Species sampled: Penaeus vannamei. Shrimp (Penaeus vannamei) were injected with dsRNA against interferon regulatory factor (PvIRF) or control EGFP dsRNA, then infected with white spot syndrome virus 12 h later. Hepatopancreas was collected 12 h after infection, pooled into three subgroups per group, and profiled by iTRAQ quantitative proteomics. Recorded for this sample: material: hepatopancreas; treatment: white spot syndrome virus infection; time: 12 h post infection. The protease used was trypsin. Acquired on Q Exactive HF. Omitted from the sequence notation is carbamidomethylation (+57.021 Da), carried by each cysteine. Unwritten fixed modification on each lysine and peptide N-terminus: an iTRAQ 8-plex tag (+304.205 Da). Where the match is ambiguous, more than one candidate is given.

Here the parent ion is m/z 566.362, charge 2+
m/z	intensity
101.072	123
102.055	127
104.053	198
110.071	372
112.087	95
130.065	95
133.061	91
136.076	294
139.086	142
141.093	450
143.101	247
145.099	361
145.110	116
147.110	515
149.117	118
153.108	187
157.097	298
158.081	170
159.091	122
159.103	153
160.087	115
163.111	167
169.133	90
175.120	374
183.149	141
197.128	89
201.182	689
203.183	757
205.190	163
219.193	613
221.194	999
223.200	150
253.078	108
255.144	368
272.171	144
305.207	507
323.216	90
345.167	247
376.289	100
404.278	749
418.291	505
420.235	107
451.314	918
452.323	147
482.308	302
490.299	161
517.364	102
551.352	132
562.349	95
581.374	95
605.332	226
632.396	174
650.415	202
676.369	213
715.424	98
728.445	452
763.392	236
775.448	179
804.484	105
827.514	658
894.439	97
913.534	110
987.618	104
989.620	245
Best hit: VFVPIPR
Confidence: 95%
Other possibilities: -
Modified residues: only the fixed ones
Explained intensity: 19%
Stretches of unproven order: P4-I5
Matched peaks:
101.072	123	?
102.055	127	?
104.053	198	?
110.071	372	?
112.087	95	R-17 immonium
130.065	95	?
133.061	91	?
136.076	294	?
139.086	142	?
141.093	450	?
143.101	247	?
145.099	361	?
145.110	116	?
147.110	515	?
149.117	118	?
153.108	187	?
157.097	298	?
158.081	170	?
159.091	122	?
159.103	153	?
160.087	115	?
163.111	167	?
169.133	90	?
175.120	374	y1
183.149	141	?
197.128	89	?
201.182	689	?
203.183	757	?
205.190	163	?
219.193	613	?
221.194	999	?
223.200	150	?
253.078	108	?
255.144	368	y2-17
272.171	144	y2
305.207	507	?
323.216	90	?
345.167	247	?
376.289	100	a1
404.278	749	b1
418.291	505	?
420.235	107	?
451.314	918	?
452.323	147	?
482.308	302	y4
490.299	161	?
517.364	102	?
551.352	132	b2
562.349	95	?
581.374	95	y5
605.332	226	?
632.396	174	b3-18
650.415	202	b3
676.369	213	?
715.424	98	?
728.445	452	y6
763.392	236	?
775.448	179	?
804.484	105	?
827.514	658	?
894.439	97	?
913.534	110	?
987.618	104	?
989.620	245	?